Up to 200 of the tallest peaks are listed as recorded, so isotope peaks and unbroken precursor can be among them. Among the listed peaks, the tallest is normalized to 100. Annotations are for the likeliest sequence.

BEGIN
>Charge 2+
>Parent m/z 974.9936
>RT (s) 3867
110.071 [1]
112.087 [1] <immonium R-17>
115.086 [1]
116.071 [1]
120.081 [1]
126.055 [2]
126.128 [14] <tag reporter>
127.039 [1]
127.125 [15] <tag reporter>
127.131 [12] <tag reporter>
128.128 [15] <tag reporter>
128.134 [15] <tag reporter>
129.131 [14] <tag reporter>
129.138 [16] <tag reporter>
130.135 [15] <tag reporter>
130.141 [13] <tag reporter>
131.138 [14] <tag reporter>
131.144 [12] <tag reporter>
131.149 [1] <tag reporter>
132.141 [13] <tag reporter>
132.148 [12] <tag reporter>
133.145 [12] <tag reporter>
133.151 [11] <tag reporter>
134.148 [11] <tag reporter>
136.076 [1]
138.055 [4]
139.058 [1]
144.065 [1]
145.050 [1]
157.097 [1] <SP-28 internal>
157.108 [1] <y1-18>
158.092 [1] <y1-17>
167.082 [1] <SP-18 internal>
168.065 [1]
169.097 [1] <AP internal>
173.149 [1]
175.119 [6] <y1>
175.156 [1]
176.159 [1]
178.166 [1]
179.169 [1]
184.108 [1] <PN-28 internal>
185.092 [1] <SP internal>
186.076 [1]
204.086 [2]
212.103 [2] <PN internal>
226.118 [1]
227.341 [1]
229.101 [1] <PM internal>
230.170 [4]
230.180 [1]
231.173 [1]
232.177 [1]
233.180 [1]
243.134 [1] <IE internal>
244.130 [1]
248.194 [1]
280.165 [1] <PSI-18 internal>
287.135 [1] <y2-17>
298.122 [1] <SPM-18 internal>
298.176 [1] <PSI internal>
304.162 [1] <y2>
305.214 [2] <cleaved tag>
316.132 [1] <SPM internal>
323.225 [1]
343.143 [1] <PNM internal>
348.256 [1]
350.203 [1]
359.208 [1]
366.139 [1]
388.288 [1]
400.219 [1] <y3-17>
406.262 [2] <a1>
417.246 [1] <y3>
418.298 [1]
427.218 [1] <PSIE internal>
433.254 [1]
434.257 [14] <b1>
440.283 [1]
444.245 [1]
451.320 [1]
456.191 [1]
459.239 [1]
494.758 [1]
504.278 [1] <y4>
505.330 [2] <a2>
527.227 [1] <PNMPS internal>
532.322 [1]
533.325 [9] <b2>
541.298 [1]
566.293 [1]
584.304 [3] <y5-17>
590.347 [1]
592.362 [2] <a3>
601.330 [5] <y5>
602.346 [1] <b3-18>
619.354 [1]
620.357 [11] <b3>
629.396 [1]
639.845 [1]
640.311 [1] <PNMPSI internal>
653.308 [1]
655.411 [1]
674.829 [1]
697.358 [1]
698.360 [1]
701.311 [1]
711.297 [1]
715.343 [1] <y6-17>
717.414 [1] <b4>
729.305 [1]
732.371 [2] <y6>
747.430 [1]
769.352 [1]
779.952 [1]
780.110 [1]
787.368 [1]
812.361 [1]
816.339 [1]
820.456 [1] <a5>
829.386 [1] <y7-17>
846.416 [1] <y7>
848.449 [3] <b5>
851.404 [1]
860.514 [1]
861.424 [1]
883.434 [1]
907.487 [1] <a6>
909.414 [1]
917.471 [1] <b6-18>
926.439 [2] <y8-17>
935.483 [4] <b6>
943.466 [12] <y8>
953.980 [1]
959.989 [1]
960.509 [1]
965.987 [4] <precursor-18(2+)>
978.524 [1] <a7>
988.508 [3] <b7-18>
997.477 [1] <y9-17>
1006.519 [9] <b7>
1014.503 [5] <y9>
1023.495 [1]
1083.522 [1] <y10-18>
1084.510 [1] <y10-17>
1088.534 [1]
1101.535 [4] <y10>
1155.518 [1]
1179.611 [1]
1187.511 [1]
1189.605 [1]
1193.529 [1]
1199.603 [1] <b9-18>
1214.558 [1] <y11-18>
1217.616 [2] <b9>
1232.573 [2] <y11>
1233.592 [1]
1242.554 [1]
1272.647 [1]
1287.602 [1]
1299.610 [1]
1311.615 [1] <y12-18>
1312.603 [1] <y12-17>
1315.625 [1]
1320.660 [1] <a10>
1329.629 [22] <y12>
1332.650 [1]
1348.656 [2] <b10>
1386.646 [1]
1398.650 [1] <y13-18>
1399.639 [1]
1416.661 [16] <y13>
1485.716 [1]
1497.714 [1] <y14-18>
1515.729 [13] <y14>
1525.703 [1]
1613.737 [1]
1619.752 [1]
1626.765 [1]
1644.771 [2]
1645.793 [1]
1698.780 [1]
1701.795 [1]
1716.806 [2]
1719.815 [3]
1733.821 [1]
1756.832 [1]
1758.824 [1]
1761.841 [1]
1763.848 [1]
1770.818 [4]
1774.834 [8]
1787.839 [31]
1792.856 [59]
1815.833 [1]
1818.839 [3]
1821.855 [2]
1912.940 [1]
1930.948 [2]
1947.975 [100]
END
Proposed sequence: [TMTpro]-EVSPMSAPNMPSIER
Posterior probability: 0.99
Elemental formula: C76[13C]7H138N20[15N]2O27S2 | Monoisotopic mass: 1947.9719 Da | Explained intensity: 60% | Protein match: Voltage-dependent R-type calcium channel subunit alpha-1E (Cacna1e, Q07652) | Location: 685-699 | Precursor neutral mass: 1947.973 Da | Residues whose order the peaks leave open: none

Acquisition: Origin (species): Rattus norvegicus. Recorded for this sample: material: hippocampus; time: young adult (8 weeks old at start); tmt mix: ethanol gavage and water gavage rats; fraction: 19. Proteolysis: trypsin. Instrument for these spectra: Q Exactive HF.